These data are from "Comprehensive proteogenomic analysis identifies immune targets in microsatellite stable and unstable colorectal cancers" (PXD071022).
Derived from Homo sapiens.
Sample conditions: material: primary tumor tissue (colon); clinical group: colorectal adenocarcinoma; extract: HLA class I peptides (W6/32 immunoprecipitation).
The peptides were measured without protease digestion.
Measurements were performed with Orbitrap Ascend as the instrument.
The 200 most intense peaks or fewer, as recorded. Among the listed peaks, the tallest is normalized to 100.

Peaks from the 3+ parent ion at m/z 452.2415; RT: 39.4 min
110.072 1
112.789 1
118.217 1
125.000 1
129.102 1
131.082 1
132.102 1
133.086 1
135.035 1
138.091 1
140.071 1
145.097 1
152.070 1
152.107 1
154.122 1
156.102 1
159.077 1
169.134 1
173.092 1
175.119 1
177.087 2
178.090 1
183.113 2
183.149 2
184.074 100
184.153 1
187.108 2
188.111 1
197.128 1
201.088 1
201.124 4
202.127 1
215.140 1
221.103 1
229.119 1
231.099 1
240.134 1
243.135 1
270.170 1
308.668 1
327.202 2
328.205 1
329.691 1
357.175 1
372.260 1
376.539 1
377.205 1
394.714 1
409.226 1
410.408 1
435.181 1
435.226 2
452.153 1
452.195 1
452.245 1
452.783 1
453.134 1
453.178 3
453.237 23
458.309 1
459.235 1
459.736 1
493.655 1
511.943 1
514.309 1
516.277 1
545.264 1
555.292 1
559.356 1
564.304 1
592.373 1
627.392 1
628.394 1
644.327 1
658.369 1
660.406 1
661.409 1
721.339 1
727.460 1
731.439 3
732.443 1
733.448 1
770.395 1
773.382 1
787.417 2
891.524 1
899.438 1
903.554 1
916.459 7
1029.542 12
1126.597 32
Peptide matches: {"EVPLEENVNRR": 0.99}
Modified residues: none | From protein: Coiled-coil domain-containing protein 124 (CCDC124, Q96CT7) | Residues: 125-135 | Organism: Homo sapiens | Observed mass: 1353.703 Da | Order not shown by the fragments: N7-R10
Interpreted peaks:
y(1) 175.12
a(2) 201.12
a(2) isotope 202.13
b(2) 229.12
y(5)++ 329.69
y(10)+++ 409.23
y(9)-NH3++ 555.29
y(5) 658.37
y(6)-NH3 770.40
y(6) 787.42
y(7)-NH3 899.44
y(7) 916.46
y(8) 1029.54
y(9) 1126.60